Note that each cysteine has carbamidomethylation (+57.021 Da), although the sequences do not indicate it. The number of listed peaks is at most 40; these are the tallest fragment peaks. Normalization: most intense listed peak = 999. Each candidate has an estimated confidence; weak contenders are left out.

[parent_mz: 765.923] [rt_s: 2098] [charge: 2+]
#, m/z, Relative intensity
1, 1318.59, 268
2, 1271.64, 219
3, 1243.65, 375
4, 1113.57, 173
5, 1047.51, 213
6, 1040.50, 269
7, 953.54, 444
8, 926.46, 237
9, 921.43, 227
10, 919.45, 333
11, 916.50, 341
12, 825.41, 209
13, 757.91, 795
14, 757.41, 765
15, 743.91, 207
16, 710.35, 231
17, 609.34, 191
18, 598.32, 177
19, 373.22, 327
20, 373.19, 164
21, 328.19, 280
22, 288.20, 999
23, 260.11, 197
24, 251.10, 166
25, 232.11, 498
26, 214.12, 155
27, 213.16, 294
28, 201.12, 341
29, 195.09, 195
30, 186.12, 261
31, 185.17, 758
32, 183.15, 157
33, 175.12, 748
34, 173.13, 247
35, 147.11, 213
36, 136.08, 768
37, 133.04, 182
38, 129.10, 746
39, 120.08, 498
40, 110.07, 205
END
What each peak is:
175.12 → y(1) +R
288.20 → y(2) +I
916.50 → b(9)
1243.65 → b(12) +PTE
598.32 → y(5)-NH3
757.41 → precursor-NH3 2+
214.12 → internal VGG
120.08 → imm(F)
757.91 → precursor-NH3 2+ 13C
Candidate sequences:
1) RVGGATFQVPTEIR, probability 60%
Observed mass: 1529.831 Da

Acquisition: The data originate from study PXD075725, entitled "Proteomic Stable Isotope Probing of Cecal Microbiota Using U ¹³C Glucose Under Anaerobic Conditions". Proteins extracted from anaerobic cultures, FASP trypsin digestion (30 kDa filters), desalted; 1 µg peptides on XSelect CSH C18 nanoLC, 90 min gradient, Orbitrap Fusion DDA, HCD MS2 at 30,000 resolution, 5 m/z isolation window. The sample: organism: mouse cecal microbiota; treatment: 100% U-13C glucose labelling; medium: deoxygenated M9 medium with 0.3 g/L sodium thioglycolate; setting: anaerobic incubation. The digest was prepared with trypsin. Instrument: Orbitrap Fusion Lumos (fragmentation by HCD).